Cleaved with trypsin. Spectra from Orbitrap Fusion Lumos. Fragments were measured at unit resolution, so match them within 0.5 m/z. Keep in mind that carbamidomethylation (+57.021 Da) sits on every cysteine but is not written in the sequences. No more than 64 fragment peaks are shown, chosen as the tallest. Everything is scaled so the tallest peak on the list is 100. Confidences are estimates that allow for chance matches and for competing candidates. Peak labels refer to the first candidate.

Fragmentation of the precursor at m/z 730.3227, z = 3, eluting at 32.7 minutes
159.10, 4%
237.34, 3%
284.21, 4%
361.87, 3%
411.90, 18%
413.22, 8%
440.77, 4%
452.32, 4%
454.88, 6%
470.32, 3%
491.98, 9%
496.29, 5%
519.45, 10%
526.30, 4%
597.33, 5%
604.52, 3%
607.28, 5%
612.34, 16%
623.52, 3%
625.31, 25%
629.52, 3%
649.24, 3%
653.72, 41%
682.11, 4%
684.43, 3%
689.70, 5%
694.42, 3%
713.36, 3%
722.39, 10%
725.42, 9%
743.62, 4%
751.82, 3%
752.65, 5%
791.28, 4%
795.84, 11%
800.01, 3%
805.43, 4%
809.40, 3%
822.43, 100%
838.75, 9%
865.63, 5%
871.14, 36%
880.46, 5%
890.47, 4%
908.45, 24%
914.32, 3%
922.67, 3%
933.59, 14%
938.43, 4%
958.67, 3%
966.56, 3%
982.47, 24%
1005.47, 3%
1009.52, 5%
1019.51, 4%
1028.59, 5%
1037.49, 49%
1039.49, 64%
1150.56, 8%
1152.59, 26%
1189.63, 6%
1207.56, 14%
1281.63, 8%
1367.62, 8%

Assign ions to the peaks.
y3 +NYR (452.32), y4 +C (612.34), y5 +I (725.42), y6 +P (822.43), y6++ (411.90), y7 +C (982.47), y7++ (491.98), y8 +G (1039.49), y9 +L (1152.59), y10 +E (1281.63), y15++ (933.59), b2 +VH (237.34), b5 +SGD (496.29), b6 +E (625.31), b7 +P (722.39), b7++ (361.87), b8 +W (908.45), b8++ (454.88), b9 +E (1037.49), b9++ (519.45), b10 +L (1150.56), b11 +G (1207.56), b11++ (604.52), b12 +C (1367.62), b12++ (684.43), y6-NH3 (805.43), b6-H2O (607.28), b8-H2O (890.47), b9-H2O (1019.51), b11-H2O (1189.63), a6 (597.33), a7 (694.42), a8 (880.46), y13-H2O++ or y13-NH3++ (838.75), imm W (159.10)

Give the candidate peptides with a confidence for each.
1. VHSGDEPWELGCPICNYR: 99%

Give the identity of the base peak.
The m/z 822.43 peak is y6, meaning the last 6 residues (PICNYR), charge 1+.

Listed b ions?
b2, b5, b6, b7, b8, b9, b10, b11 and b12.

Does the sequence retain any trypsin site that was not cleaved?
Zero.